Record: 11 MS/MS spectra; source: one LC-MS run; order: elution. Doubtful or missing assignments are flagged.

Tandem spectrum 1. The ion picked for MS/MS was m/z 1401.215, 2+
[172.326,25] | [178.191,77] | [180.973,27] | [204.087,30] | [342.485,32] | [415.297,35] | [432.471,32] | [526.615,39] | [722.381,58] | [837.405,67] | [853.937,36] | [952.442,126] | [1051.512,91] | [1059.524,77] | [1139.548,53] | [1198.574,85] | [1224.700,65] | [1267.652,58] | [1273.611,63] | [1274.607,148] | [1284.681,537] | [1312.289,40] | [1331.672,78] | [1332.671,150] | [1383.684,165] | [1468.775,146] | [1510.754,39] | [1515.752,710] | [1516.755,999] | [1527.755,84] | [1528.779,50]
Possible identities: unidentified

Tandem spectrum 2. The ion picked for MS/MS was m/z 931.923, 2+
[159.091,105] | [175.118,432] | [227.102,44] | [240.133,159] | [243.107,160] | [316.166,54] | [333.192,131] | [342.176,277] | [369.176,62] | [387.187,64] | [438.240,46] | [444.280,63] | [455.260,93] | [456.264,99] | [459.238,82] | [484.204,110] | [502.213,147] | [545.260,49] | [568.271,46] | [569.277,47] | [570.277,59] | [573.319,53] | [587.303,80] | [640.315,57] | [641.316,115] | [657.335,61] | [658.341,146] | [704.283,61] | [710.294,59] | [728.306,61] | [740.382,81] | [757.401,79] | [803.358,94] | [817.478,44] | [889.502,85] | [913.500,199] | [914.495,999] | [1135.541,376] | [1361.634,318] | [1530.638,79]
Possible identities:
- EKEDPEPSTD(-h2o)GTYVWK	very low
- EKEDPEPSTDGT(-h2o)YVWK	very low
- EKEDPEPST(-h2o)DGTYVWK	very low
- EKEDPEPS(-h2o)TDGTYVWK	very low
The fragments leave the site open.
Ions assigned (best match): 159.091 = immonium W, 240.133 = b2-H2O, 316.166 = y2-NH3, 333.192 = y2, 369.176 = b3-H2O, 387.187 = b3, 484.204 = b4-H2O, 502.213 = b4, 568.271 = y10++, 710.294 = b6-H2O, 728.306 = b6, 803.358 = y14++, 1135.541 = y10, 1361.634 = y12

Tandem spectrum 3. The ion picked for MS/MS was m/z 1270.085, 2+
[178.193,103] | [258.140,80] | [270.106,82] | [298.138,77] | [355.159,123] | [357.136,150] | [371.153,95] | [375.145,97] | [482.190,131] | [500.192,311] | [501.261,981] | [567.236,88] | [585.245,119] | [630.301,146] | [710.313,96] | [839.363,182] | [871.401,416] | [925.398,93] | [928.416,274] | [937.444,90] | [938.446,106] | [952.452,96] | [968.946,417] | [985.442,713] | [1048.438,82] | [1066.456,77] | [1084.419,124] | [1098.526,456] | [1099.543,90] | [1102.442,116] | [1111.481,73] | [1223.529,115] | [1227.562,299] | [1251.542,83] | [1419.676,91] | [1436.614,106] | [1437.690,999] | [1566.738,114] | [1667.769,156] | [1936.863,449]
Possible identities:
- VETGSEPGDTEPLELGGP(ox)GAEPEQK	low
Ions assigned: 258.140 = y2-NH3, 270.106 = internal PGD, 298.138 = internal AEP, 371.153 = internal GSEP, 375.145 = internal ETGS, 500.192 = internal PGDTE, 501.261 = y4, 585.245 = b6-H2O, 630.301 = y5, 871.401 = y8, 928.416 = y9, 968.946 = y19++, 985.442 = y10, 1084.419 = b11-H2O, 1098.526 = y11, 1102.442 = b11, 1227.562 = y12, 1419.676 = y14-H2O, 1437.690 = y14, 1566.738 = y15, 1667.769 = y16, 1936.863 = y19

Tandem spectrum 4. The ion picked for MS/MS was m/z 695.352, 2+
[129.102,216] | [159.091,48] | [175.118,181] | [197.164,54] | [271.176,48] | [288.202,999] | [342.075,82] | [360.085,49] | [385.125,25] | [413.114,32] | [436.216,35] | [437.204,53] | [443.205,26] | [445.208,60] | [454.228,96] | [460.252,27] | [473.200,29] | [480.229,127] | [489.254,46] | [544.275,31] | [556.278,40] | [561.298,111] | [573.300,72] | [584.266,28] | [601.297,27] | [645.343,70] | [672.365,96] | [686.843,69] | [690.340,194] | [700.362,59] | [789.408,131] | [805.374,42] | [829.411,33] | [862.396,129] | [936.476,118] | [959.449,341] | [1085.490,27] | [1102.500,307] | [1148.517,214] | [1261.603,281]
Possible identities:
- KLD(-h2o)DFVETGDIR	low
- KLDD(-h2o)FVETGDIR	low
The fragments leave the site open.
Protein's organism: Homo sapiens
Ions assigned (best match): 175.118 = y1, 271.176 = y2-NH3, 288.202 = y2, 436.216 = b4-H2O, 437.204 = b4-NH3, 454.228 = b4, 460.252 = y4, 473.200 = internal LD(-h2o)DF, 544.275 = y5-NH3, 561.298 = y5, 573.300 = a5, 584.266 = b5-NH3, 601.297 = b5, 686.843 = precursor-NH3++, 690.340 = y6, 700.362 = b6, 789.408 = y7, 829.411 = b7, 936.476 = y8, 1102.500 = b10, 1148.517 = y10, 1261.603 = y11

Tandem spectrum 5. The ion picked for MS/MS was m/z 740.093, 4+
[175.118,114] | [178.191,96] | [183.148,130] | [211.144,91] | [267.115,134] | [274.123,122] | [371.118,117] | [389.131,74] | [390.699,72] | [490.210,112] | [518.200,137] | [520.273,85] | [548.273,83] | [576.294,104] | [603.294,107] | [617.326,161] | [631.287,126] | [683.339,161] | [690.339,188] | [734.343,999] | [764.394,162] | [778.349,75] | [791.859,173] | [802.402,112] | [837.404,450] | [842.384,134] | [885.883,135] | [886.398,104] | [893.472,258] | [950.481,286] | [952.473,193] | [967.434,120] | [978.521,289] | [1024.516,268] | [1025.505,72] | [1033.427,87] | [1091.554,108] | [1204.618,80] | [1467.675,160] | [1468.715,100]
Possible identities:
- YKVEYPIMYSTDPEN(-nh3)GHIFNC(cam)IQR	moderate
Ions assigned: 175.118 = y1, 183.148 = internal PI-CO, 211.144 = internal PI, 274.123 = internal C(cam)I, 390.699 = b6++, 518.200 = internal PEN(-nh3)GH, 520.273 = b4, 576.294 = y4, 631.287 = internal PEN(-nh3)GHI, 683.339 = b5, 690.339 = y5, 734.343 = y12++, 791.859 = y13++, 837.404 = y6, 842.384 = y14++, 885.883 = y15++, 893.472 = b7, 950.481 = y7, 967.434 = y16++, 1024.516 = b8, 1467.675 = y12

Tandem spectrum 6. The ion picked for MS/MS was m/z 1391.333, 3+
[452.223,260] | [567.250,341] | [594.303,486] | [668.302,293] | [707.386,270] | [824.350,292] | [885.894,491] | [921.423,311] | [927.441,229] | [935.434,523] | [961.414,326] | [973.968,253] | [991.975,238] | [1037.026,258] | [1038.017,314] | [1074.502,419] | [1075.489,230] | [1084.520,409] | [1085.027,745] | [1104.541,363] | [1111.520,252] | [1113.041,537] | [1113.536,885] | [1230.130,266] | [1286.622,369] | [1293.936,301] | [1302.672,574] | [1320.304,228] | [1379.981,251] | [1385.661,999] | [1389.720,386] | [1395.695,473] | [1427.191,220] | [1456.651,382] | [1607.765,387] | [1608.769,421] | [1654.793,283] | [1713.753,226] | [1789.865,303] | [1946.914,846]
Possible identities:
- NTVHDQEHIMEHLEGVINKPEAEMSPQELQLHYFK as its M+1 isotope	moderate
- NTVHDQEHIMEHLEGVIN(deam)KPEAEMSPQELQLHYFK	very low
A deamidated peptide is hard to tell from a heavier isotope of the unmodified one.
Protein's organism: Homo sapiens
Ions assigned (best match): 452.223 = b4, 567.250 = b5, 594.303 = y4, 707.386 = y5, 824.350 = b7, 885.894 = b15++, 935.434 = b16++, 961.414 = b8, 973.968 = y16++, 991.975 = b17++, 1038.017 = y17++, 1074.502 = b9, 1104.541 = b19-NH3++, 1113.041 = b19++, 1113.536 = b19++ iso1, 1302.672 = y10, 1389.720 = y11, 1713.753 = b14, 1946.914 = y16

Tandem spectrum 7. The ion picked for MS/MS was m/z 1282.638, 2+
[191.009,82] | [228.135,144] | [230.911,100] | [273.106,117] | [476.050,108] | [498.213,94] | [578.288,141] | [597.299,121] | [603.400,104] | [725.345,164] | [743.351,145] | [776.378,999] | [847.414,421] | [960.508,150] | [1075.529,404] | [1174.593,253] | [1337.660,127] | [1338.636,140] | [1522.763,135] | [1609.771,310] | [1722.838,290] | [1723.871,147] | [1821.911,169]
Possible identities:
- VQETGDIVISNAYVDLAPTS(fo)GTSAK	very low
- VQETGDIVISNAYVDLAPTSGTS(fo)AK	very low
- VQETGDIVISNAYVDLAPTSGT(fo)SAK	very low
The fragments leave the site open.
Protein's organism: Homo sapiens
Ions assigned (best match): 228.135 = b2, 498.213 = b5-NH3, 578.288 = y6, 725.345 = b7-H2O, 743.351 = b7, 776.378 = y8, 847.414 = y9, 960.508 = y10, 1075.529 = y11, 1174.593 = y12, 1337.660 = y13, 1522.763 = y15, 1609.771 = y16, 1722.838 = y17, 1821.911 = y18

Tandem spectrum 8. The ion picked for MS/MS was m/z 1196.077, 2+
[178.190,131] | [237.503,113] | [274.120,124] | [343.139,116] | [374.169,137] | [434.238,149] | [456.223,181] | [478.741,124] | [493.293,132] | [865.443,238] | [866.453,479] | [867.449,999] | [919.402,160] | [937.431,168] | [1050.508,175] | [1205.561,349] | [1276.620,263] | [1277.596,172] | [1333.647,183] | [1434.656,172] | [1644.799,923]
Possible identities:
- LSSWC(cam)IPLTGAPNSDN(deam)TLATSGK	very low
- LSSWC(cam)IPLTGAPN(deam)SDNTLATSGK	very low
The fragments leave the site open.
Ions assigned (best match): 456.223 = b4-H2O, 1205.561 = y12, 1276.620 = y13, 1333.647 = y14, 1434.656 = y15, 1644.799 = y17

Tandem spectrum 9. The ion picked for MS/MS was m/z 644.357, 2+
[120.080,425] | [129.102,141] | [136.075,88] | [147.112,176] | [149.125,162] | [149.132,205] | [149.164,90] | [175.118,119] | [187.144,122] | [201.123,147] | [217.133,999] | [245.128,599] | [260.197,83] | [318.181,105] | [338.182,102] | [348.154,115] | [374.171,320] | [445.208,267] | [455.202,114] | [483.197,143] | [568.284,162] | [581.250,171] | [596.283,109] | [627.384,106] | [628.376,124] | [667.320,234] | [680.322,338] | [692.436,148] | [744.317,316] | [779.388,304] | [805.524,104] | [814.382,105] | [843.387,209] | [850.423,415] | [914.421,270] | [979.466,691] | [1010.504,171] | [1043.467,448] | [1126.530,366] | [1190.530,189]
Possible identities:
- EFS(-h2o)HIAFLTIK	low
- E(-h2o)FSHIAFLTIK	very low
The fragments leave the site open.
Protein's organism: Homo sapiens
Ions assigned (best match): 120.080 = immonium F, 129.102 = y1-H2O, 147.112 = y1, 260.197 = y2, 455.202 = a4, 483.197 = b4, 568.284 = a5, 596.283 = b5, 667.320 = b6, 692.436 = y6, 805.524 = y7, 814.382 = b7, 1010.504 = b9-H2O

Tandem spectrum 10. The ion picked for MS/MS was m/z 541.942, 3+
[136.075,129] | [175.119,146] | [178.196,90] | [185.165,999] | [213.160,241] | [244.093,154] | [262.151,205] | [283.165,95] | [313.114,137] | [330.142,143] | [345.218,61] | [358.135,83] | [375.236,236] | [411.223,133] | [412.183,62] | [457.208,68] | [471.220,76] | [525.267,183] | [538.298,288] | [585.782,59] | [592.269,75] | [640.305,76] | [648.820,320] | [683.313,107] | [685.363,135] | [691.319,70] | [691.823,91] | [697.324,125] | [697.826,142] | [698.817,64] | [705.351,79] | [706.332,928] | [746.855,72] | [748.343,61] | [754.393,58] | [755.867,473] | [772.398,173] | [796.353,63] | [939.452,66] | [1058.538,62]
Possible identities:
- LVDQNIFSFYLSR and a sodium ion in place of a proton (+21.982 Da), position not fixed by the fragments	high
Protein's organism: Homo sapiens
Ions assigned: 136.075 = immonium Y, 175.119 = y1, 185.165 = a2, 213.160 = b2, 262.151 = y2, 375.236 = y3, 538.298 = y4, 592.269 = b5, 685.363 = y5, 697.324 = y11-H2O++, 697.826 = y11-NH3++, 705.351 = b6, 706.332 = y11++, 746.855 = y12-H2O++, 754.393 = y6-H2O, 755.867 = y12++, 772.398 = y6, 939.452 = b8

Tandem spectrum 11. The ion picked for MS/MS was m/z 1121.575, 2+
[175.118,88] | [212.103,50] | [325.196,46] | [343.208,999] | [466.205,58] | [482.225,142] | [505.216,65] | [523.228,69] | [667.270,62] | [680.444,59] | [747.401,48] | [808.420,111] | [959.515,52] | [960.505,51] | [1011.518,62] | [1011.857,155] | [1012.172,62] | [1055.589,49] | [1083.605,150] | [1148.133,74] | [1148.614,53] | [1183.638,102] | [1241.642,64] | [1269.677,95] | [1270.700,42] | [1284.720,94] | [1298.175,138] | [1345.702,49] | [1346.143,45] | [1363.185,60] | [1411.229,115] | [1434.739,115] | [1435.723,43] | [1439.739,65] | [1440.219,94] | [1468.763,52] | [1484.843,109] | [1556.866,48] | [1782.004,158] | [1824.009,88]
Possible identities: unassigned

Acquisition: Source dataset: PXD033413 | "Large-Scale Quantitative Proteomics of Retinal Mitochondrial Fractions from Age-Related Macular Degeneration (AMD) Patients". Taxonomy: Homo sapiens. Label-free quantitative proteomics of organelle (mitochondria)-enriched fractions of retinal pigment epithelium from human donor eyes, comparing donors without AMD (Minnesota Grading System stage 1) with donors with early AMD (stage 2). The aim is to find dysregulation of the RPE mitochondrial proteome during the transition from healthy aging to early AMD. Sample details: material: retinal pigment epithelium, organelle-enriched fraction; clinical group: no AMD (Minnesota Grading System stage 1). Proteins were subjected to digestion with trypsin. The data come from Orbitrap Fusion Lumos.